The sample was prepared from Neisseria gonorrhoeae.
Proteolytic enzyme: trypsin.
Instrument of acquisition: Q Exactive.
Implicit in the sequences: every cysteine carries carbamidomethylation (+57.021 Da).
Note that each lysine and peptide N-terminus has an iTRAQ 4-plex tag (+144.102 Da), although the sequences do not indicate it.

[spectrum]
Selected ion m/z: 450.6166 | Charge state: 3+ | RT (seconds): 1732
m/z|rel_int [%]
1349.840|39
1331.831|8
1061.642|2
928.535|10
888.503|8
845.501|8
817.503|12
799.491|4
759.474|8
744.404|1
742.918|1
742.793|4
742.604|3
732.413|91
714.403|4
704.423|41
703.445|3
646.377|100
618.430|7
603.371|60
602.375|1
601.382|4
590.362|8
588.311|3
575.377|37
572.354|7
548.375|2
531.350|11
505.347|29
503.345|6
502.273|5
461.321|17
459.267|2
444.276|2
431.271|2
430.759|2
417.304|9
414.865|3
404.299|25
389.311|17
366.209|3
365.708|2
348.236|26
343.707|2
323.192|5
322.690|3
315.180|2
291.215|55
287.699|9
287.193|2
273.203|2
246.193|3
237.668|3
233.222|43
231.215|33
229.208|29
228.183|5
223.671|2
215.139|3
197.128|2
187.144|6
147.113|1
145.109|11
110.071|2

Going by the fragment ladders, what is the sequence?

The precursor has m/z 450.6166 and charge 3+, which gives a neutral mass of 1348.828 Da.

y series | from C-terminus | start H2O + H+ (19.018):
y1 291.215: +272.197 = K(+144.10)
y2 404.299: +113.084 = L/I
y3 505.347: +101.048 = T
y4 618.430: +113.083 = L/I
MH+ minus the last y ion: 731.41 = unidentified residues

The b ions, taken from the N-terminus, build up from a proton (1.007):
b1 417.304: +416.297 = K(+144.10) with the terminal +144.10
b(n) 603.371: +186.067 = possibly W, or A + D, or E + G (order not shown)
b(n) 732.413: +129.042 = E
b(n) 845.501: +113.088 = L/I
From: last b ion; to: whole peptide (MH+ - H2O); difference: 486.32 = unidentified residues

So far the sequence reads K{186.067}ELTLK, with masses in place of the unread parts. Leu and Ile weigh the same, so both are written L.

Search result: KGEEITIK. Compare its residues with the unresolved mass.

186.067 Da is GE, whose residues add up to 186.064.
Its calculated mass is 1348.829 Da, and the precursor gives 1348.828.

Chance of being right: 99%
Assigned peaks:
y1	291.215
y2	404.299
y3	505.347
y4	618.430
b1	417.304
b2(2+)	237.668
b3	603.371
b4	732.413
b5	845.501
y1-H2O	273.203
b4-H2O	714.403
b6-H2O	928.535
a1	389.311
a3	575.377
a4	704.423
a5	817.503
precursor	1349.840
int IT-CO	187.144
int IT-H2O	197.128
int IT	215.139
tag ion	145.109